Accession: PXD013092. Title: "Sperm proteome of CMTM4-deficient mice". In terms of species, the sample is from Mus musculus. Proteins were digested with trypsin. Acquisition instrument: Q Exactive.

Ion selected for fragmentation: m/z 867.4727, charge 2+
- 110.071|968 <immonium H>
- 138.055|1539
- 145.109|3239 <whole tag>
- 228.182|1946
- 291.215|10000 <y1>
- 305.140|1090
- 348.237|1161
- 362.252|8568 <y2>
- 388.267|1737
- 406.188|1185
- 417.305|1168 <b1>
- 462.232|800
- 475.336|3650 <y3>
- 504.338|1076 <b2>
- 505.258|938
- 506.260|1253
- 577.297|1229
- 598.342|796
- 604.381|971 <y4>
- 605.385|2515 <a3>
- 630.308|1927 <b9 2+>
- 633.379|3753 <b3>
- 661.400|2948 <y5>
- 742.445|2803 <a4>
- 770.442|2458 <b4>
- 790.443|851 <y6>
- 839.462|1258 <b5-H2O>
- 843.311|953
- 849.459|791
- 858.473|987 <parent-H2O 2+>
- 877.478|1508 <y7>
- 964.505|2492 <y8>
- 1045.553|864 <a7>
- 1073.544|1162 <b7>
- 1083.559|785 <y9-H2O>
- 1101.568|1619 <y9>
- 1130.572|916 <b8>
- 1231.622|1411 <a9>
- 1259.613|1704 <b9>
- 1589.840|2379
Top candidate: (itraq4)-K(itraq4)SEHSSEGELAK(itraq4)
Probability: 99%
Modified residues: an iTRAQ 4-plex tag on the N-terminus, an iTRAQ 4-plex tag on K1 and an iTRAQ 4-plex tag on K12
Calculated mass: 1732.9321 Da
Intensity explained: 78%
Species: Mus musculus
Observed mass: 1732.931 Da
Order not fixed by the main ion series: none